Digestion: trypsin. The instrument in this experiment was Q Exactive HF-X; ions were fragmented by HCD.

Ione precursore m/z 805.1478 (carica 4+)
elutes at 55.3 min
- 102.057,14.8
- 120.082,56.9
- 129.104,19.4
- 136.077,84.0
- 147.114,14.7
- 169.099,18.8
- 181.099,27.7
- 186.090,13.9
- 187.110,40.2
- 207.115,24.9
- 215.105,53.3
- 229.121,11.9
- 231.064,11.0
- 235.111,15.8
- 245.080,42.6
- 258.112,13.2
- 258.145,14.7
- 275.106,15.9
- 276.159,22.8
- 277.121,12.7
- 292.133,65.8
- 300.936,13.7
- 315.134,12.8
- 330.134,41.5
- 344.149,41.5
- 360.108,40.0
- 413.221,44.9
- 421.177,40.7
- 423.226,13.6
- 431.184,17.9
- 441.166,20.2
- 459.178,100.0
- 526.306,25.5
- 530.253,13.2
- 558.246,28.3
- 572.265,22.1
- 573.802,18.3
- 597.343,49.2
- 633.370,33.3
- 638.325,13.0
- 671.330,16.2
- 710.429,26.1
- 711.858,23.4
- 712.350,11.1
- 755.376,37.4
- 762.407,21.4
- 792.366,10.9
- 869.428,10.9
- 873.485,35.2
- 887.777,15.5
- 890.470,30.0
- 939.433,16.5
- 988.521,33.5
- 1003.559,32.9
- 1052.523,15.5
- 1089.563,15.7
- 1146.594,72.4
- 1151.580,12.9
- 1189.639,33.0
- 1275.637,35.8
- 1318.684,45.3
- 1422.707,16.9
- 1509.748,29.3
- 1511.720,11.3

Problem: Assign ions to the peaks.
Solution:
m/z 147.114: y(1)
m/z 276.159: y(2)
m/z 413.221: y(3)
m/z 207.115: y(3)^2
m/z 526.306: y(4)
m/z 597.343: y(5)
m/z 710.429: y(6)
m/z 873.485: y(7)
m/z 988.521: y(8)
m/z 1089.563: y(9)
m/z 1146.594: y(10)
m/z 573.802: y(10)^2
m/z 1275.637: y(11)
m/z 638.325: y(11)^2
m/z 1422.707: y(12)
m/z 711.858: y(12)^2
m/z 1509.748: y(13)
m/z 755.376: y(13)^2
m/z 869.428: y(15)^2
m/z 215.105: b(2)
m/z 330.134: b(3)
m/z 459.178: b(4)
m/z 558.246: b(5)
m/z 671.330: b(6)
m/z 129.104: y(1)-H2O
m/z 258.145: y(2)-H2O
m/z 441.166: b(4)-H2O
m/z 187.110: a(2)
m/z 431.184: a(4)
m/z 530.253: a(5)
m/z 186.090: internal-GQ
m/z 229.121: internal-EV
m/z 231.064: internal-DD
m/z 235.111: internal-YA
m/z 245.080: internal-DE
m/z 258.112: internal-QE
m/z 277.121: internal-FE
m/z 315.134: internal-GQE
m/z 344.149: internal-DEV
m/z 360.108: internal-DDE
m/z 102.057: immonium E
m/z 120.082: immonium F
m/z 136.077: immonium Y

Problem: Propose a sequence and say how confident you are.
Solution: VDDEVLFDKYAGQEVSFEGTDYLALHEK
Estimated confidence: 0.99
Other contenders: none found
Probable second peptide in the scan: YQEWLQEPIFEK [z=2] - b(2) 292.133, b(3) 421.177, y(3) 423.226, y(5) 633.370, y(7) 890.470, y(8) 1003.559, y(9) 1189.639, y(10) 1318.684